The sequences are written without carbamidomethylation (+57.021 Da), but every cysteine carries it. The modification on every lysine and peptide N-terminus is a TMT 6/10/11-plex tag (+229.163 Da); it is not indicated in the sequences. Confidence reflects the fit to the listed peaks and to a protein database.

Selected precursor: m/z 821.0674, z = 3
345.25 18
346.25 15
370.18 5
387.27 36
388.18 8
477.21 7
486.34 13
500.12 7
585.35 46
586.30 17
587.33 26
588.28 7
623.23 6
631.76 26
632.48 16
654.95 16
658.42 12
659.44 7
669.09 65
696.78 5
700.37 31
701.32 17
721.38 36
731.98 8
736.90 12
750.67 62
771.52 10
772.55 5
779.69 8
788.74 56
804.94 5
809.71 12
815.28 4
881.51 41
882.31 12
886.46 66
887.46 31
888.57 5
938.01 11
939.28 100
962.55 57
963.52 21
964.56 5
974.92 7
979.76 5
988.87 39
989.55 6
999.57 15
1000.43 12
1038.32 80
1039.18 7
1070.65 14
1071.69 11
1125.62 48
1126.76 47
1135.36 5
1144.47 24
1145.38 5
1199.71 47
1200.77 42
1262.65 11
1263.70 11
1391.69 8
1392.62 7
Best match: QNDAIDIAEHYFDDVVPDR
Confidence in the match: 99%
Also possible: n/a
Modifications: only the fixed ones | Theoretical neutral mass: 2460.1760 Da | Explained intensity: 80% | Backbone bonds with an ion: 14 of 18 | From protein: Dynein intermediate chain 2 (PAPYR_5578, A0ABQ8UHD0) | Order not fixed by the main ion series: Q1-D3, F12-D13, P17-D18
Peak assignments: y3-17 = 370.18 | y3 = 387.27 | y3+i = 388.18 | y4 = 486.34 | y5 = 585.35 | y5+i = 586.30 | b3 = 587.33 | b3+i = 588.28 | y10(2+) = 631.76 | b4 = 658.42 | b10(2+) = 669.09 | y6 = 700.37 | y6+i = 701.32 | y12(2+) = 731.98 | b11(2+) = 750.67 | b5 = 771.52 | b5+i = 772.55 | y13(2+) = 788.74 | b13(2+) = 881.51 | b6 = 886.46 | b6+i = 887.46 | y16(2+) = 938.01 | b14(2+) = 939.28 | y8 = 962.55 | y8+i = 963.52 | b15(2+) = 988.87 | b7 = 999.57 | b7+i = 1000.43 | b16(2+) = 1038.32 | b8 = 1070.65 | b8+i = 1071.69 | y9 = 1125.62 | b18(2+) = 1144.47 | b9 = 1199.71 | b9+i = 1200.77 | y10 = 1262.65 | y11 = 1391.69 | y11+i = 1392.62

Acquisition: The sample analysed here came from Paratrimastix pyriformis. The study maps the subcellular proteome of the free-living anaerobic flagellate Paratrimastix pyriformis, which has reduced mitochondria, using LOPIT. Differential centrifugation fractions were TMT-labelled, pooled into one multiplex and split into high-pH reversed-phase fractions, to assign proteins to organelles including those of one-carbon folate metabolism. Cleaved with trypsin. Fragmentation: CID; instrument: Orbitrap Fusion. Fragments were measured at unit resolution, so match them within 0.5 m/z.